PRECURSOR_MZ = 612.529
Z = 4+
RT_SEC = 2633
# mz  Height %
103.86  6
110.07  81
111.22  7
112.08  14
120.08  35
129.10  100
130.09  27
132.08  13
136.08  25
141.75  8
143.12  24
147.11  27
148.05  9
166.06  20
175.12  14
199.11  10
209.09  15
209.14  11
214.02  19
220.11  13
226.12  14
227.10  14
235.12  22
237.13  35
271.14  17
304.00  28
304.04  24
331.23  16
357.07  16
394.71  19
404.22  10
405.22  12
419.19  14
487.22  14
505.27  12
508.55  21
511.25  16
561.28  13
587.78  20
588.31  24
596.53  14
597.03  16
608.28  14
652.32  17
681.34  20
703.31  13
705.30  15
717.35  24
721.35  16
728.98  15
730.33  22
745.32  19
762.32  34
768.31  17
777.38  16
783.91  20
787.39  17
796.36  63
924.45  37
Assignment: FTRFEDKPEEYSHEM(+15.99)TQTR
Confidence: 99%
Mods: oxidation on M15; Intensity explained: 40%; Bond coverage: 9 of 18; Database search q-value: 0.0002; Protein's organism: Helicobacter cinaedi
Fragment assignments: 110.07 immonium H, 120.08 immonium F, 136.08 immonium Y, 175.12 y1, 404.22 y3, 405.22 b3, 505.27 y4, 508.55 y12^3, 511.25 b8^2, 588.31 y5-CH4SO, 596.53 prec-CH4SO^4, 608.28 prec-NH3^4, 652.32 y5, 681.34 b5, 717.35 y6-CH4SO, 730.33 y12-CH4SO^2, 762.32 y12^2, 796.36 b6, 924.45 b7

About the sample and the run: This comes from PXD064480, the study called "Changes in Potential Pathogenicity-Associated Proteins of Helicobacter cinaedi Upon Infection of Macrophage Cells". The specimen is from Helicobacter cinaedi CCUG 18818 = ATCC BAA-847. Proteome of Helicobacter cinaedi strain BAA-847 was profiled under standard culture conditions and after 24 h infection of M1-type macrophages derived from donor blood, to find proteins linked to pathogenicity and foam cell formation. Recorded for this sample: strain: ATCC BAA-847. Peptides were produced with trypsin as the protease. Data acquired on Q Exactive HF.